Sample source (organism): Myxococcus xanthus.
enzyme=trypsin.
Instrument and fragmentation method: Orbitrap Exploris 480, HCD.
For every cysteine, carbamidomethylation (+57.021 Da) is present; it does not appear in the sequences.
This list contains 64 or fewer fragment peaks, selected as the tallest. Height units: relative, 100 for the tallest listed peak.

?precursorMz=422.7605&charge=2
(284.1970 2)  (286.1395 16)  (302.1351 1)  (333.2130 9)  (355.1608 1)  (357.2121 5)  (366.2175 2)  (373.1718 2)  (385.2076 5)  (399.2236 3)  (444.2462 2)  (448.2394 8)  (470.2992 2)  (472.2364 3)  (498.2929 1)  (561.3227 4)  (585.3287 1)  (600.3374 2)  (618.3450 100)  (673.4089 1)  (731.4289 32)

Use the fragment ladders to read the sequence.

The 2+ precursor ion, m/z 422.7605, has neutral mass 843.506 Da.

Reading from the C-terminal end, the y series starts at water plus a proton (19.018):
y ion 333.2130: +314.1952 = residues left unassigned
y ion 448.2394: +115.0264 = D
y ion 561.3227: +113.0833 = L/I
y ion 618.3450: +57.0223 = G
y ion 731.4289: +113.0839 = L/I
From the last y ion to the whole peptide (MH+): 113.08 = L/I

From these steps alone: LLGLD[314.1952]. Read L as L or I.

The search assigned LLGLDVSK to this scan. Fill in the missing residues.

- VSK: calculated 314.195, observed 314.1952
Total: 843.507 Da calculated, 843.506 Da from the precursor.

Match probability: 99%
Fragment assignments:
284.1970	b3
286.1395	internal-GLD
302.1351	internal-DVS
333.2130	y3
357.2121	y7-H2O 2+
366.2175	y7 2+
385.2076	internal-GLDV
399.2236	internal-LGLD
448.2394	y4
561.3227	y5
600.3374	y6-H2O
618.3450	y6
731.4289	y7